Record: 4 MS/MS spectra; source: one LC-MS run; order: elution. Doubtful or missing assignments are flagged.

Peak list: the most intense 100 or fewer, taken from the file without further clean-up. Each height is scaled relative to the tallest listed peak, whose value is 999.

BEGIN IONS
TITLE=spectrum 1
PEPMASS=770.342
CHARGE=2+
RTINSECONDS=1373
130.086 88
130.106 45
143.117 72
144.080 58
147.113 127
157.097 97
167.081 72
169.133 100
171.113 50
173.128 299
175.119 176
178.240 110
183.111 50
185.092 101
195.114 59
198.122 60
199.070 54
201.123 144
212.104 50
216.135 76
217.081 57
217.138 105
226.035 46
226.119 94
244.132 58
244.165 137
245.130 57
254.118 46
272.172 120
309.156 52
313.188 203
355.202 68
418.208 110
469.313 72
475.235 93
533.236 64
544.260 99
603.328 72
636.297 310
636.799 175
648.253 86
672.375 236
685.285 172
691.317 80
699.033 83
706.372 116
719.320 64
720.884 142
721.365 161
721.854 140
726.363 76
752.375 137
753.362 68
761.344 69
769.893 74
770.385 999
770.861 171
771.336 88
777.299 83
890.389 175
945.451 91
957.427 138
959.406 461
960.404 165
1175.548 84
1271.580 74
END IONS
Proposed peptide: GLPSKS(+79.97)LEDDNER
Confidence: confident
Species: Mus musculus | Order not fixed by the main ion series: G1-L2, P3-S4, K5-S6, N11-E12
Ions assigned: {"175.119": "y_1", "418.208": "y_3", "533.236": "y_4", "648.253": "y_5", "777.299": "y_6", "890.389": "y_7", "685.285": "y_11++", "171.113": "b_2", "355.202": "b_4", "959.406": "y_8-H3PO4", "544.260": "y_9-H3PO4++", "1271.580": "y_11-H3PO4", "636.297": "y_11-H3PO4++", "143.117": "a_2", "761.344": "p-H2O++", "313.188": "internal-PSK", "636.799": "y_11-H3PO4++ iso1", "960.404": "y_8-H3PO4 iso1"}

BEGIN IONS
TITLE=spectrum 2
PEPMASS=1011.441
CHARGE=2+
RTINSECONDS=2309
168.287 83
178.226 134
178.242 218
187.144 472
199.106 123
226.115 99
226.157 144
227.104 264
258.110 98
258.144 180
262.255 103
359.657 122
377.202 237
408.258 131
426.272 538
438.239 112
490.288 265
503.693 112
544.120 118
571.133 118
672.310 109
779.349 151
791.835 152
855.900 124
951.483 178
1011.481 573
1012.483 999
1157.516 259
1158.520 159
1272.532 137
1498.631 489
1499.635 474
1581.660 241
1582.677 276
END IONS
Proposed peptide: TIKT(+79.97)PEDGGYTC(+57.02)EITEK
Confidence: fairly confident
Other contenders: T(+79.97)IKTPEDGGYTC(+57.02)EITEK, doubtful
Localization is not certain.
Species: Mus musculus | Order not fixed by the main ion series: T1-T4, P5-E6, G8-T11, C12-E13, T15-K17
Ions assigned for the first candidate: {"377.202": "y_3", "490.288": "y_4", "779.349": "y_6", "1157.516": "y_10", "1272.532": "y_11", "1498.631": "y_13", "258.144": "y_2-H2O", "1581.660": "y_14-H3PO4", "426.272": "b_4-H3PO4", "187.144": "a_2", "199.106": "internal-PE-CO", "227.104": "internal-PE", "1158.520": "y_10 iso1", "1499.635": "y_13 iso1", "1582.677": "y_14-H3PO4 iso1"}

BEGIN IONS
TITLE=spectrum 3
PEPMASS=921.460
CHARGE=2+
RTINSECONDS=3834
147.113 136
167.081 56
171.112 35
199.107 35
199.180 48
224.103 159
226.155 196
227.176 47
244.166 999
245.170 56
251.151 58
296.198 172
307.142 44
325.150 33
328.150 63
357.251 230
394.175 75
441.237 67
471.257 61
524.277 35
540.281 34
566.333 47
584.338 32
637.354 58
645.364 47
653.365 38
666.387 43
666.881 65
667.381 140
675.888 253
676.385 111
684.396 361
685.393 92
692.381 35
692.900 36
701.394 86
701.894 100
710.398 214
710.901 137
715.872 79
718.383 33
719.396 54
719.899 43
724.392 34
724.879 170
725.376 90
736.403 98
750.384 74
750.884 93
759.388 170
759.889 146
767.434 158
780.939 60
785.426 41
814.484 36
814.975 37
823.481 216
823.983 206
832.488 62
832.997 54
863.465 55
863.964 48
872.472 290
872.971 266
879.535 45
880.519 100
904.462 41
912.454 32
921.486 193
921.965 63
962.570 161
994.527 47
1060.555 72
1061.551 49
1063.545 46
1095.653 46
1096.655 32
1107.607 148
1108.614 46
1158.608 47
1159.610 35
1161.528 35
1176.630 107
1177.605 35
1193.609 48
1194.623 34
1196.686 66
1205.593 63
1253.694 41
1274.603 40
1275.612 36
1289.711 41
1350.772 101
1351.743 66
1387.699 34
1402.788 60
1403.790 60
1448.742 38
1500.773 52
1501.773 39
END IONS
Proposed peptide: LLS(+79.97)PGTSKIT(+79.97)PTELPK
Confidence: confident
Species: Mus musculus | Order not fixed by the main ion series: P4-T6, S7-T10, P11-E13
Ions assigned: {"147.113": "y_1", "244.166": "y_2", "357.251": "y_3", "684.396": "y_6", "1193.609": "y_10", "1448.742": "y_13", "724.879": "y_13++", "227.176": "b_2", "394.175": "b_3", "226.155": "y_2-H2O", "666.387": "y_6-H2O", "767.434": "y_7-H3PO4", "880.519": "y_8-H3PO4", "1095.653": "y_10-H3PO4", "1196.686": "y_11-H3PO4", "1253.694": "y_12-H3PO4", "1350.772": "y_13-H3PO4", "675.888": "y_13-H3PO4++", "715.872": "y_13-H2O++", "759.388": "y_14-H3PO4++", "296.198": "b_3-H3PO4", "879.535": "b_9-H3PO4", "1060.555": "b_10-H3PO4", "1387.699": "b_13-H3PO4", "1500.773": "b_14-H3PO4", "750.884": "b_14-H3PO4++", "199.180": "a_2", "872.472": "p-H3PO4++", "912.454": "p-H2O++", "171.112": "internal-PT-CO", "199.107": "internal-PT", "328.150": "internal-PTE", "441.237": "internal-PTEL", "471.257": "internal-PGTSK", "584.338": "internal-PGTSKI", "245.170": "y_2 iso1", "676.385": "y_13-H3PO4++ iso1", "725.376": "y_13++ iso1", "759.889": "y_14-H3PO4++ iso1", "872.971": "p-H3PO4++ iso1", "1061.551": "b_10-H3PO4 iso1", "1096.655": "y_10-H3PO4 iso1", "1194.623": "y_10 iso1", "1501.773": "b_14-H3PO4 iso1"}

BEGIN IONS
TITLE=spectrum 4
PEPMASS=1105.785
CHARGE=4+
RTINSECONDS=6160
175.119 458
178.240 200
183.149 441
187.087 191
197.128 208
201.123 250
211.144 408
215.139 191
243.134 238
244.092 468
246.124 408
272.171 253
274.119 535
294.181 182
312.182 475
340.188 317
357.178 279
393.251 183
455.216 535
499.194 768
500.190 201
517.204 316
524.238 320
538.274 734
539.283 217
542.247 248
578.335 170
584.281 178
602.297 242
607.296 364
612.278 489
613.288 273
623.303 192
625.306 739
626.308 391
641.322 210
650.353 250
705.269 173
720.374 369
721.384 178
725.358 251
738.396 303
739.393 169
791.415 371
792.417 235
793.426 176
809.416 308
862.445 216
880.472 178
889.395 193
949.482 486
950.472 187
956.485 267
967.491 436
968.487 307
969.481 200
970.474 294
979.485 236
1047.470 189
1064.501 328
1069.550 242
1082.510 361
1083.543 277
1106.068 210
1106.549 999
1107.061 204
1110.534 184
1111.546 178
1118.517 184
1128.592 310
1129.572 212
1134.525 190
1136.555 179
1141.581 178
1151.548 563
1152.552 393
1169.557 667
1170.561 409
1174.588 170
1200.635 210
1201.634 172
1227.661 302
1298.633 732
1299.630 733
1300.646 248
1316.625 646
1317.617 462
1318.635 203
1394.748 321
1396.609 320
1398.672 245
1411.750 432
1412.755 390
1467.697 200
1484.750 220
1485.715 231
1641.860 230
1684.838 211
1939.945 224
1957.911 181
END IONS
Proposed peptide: SWQDLIETPLTSSGLHYLQTLPLEDSVFSDSAAIS(+79.97)PEHR
Confidence: tentative
Other contenders: SWQDLIET(+79.97)PLTSSGLHYLQTLPLEDSVFSDSAAISPEHR, doubtful
Localization is not certain.
Ions assigned for the first candidate: {"175.119": "y_1", "312.182": "y_2", "538.274": "y_4", "705.269": "y_5", "889.395": "y_7", "1047.470": "y_9", "524.238": "y_9++", "1396.609": "y_12", "274.119": "b_2", "517.204": "b_4", "607.296": "y_5-H3PO4", "720.374": "y_6-H3PO4", "791.415": "y_7-H3PO4", "862.445": "y_8-H3PO4", "949.482": "y_9-H3PO4", "1064.501": "y_10-H3PO4", "1151.548": "y_11-H3PO4", "1298.633": "y_12-H3PO4", "499.194": "b_4-H2O", "612.278": "b_5-H2O", "725.358": "b_6-H2O", "246.124": "a_2", "340.188": "internal-PLE", "357.178": "internal-QDL", "455.216": "internal-PLED", "542.247": "internal-PLEDS", "721.384": "y_6-H3PO4 iso1", "792.417": "y_7-H3PO4 iso1", "793.426": "y_7-H3PO4 iso2", "1152.552": "y_11-H3PO4 iso1", "1299.630": "y_12-H3PO4 iso1"}

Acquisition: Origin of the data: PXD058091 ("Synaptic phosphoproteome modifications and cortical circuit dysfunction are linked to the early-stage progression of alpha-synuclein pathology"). Species sampled: Mus musculus. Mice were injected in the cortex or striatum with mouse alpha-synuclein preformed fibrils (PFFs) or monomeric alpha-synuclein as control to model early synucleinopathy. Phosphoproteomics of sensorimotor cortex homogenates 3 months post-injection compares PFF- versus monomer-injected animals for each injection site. Sample conditions: strain: C57; material: sensorimotor cortex homogenate; treatment: monomeric alpha-synuclein (control); time: 3 months post-injection; extract: phosphopeptide enrichment (PolyMAC). For digestion, trypsin was used. MS2 spectra: HCD, acquired on Orbitrap Fusion Lumos.